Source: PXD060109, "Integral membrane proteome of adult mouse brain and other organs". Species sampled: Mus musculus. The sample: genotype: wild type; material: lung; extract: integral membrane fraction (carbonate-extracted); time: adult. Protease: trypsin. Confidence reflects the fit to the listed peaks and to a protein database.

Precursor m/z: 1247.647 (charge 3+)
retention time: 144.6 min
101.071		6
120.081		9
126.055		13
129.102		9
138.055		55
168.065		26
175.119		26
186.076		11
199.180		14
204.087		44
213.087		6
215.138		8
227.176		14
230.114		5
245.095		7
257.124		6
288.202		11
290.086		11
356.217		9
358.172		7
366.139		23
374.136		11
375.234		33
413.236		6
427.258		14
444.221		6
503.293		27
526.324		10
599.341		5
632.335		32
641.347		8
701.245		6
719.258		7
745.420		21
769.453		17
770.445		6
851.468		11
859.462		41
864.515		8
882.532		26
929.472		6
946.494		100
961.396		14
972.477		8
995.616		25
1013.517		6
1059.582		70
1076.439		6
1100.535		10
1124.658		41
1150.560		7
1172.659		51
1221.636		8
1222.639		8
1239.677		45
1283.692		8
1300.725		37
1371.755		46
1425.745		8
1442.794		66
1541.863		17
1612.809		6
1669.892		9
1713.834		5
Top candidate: LIEAVDKLLEDPM(+15.99)ETETQQVAAQLLSNLEQSLR
ID confidence: 99%
Mods: oxidation on M13; Formula: C160H270N42O58S; Theoretical neutral mass: 3739.9190 Da; Share of listed intensity explained: 74%; Bond coverage: 26 of 32; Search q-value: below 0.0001; From protein: Adhesion G protein-coupled receptor E5 (Adgre5, E9QJS7); Taxon: Mus musculus; Residues whose order the peaks leave open: P12-E14, T15-T17
Assignments:
175.119 → y1
288.202 → y2
375.234 → y3
503.293 → y4
632.335 → y5
745.420 → y6
859.462 → y7
946.494 → y8
1059.582 → y9
1172.659 → y10
1300.725 → y11
1371.755 → y12
1442.794 → y13
1541.863 → y14
227.176 → b2
356.217 → b3
427.258 → b4
526.324 → b5
641.347 → b6
769.453 → b7
882.532 → b8
995.616 → b9
1124.658 → b10
1239.677 → b11
1612.809 → b14
972.477 → b17++
1100.535 → b19++
929.472 → y8-NH3
1283.692 → y11-NH3
864.515 → b8-H2O
199.180 → a2
213.087 → internal-DP
230.114 → internal-TQ
245.095 → internal-PM(+15.99)
257.124 → internal-QQ
358.172 → internal-TQQ
374.136 → internal-PM(+15.99)E
413.236 → internal-IEAV
101.071 → imm(Q)